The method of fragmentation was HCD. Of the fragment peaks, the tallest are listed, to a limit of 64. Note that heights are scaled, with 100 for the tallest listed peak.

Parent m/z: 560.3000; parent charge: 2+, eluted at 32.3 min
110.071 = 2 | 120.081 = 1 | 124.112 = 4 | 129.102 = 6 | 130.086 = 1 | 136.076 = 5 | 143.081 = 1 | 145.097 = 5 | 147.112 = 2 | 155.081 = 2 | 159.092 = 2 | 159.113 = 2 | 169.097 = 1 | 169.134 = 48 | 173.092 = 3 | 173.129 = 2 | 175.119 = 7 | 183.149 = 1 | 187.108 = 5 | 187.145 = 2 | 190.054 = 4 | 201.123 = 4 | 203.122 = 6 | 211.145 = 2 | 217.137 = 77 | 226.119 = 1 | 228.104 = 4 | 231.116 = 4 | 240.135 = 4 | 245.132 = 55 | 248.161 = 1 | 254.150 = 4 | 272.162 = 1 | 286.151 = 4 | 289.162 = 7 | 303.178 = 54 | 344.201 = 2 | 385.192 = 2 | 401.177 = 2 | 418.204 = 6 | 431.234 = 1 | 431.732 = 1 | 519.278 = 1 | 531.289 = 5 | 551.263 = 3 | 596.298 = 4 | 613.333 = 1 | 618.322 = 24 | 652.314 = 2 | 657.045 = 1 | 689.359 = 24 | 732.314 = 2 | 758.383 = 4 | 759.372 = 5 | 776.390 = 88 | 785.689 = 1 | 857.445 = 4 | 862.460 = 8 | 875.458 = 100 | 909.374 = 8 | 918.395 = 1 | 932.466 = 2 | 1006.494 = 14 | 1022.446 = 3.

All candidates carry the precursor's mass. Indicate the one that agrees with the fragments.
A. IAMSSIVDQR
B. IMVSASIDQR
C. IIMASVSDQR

B
The b and y ions that match come to 4 for A, 12 for B and 4 for C.

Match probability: 90%
Fragment annotation:
- 175.119: y1
- 303.178: y2
- 418.204: y3
- 531.289: y4
- 618.322: y5
- 689.359: y6
- 776.390: y7
- 875.458: y8
- 1006.494: y9
- 245.132: b2
- 344.201: b3
- 431.234: b4
- 286.151: y2-NH3
- 401.177: y3-NH3
- 758.383: y7-H2O
- 857.445: y8-H2O
- 217.137: a2
- 159.113: internal-VS-CO
- 169.097: internal-VS-H2O
- 173.129: internal-SI-CO
- 187.108: internal-VS
- 201.123: internal-SI
- 203.122: internal-MV-CO
- 231.116: internal-MV
- 254.150: internal-ASI-H2O
- 272.162: internal-ASI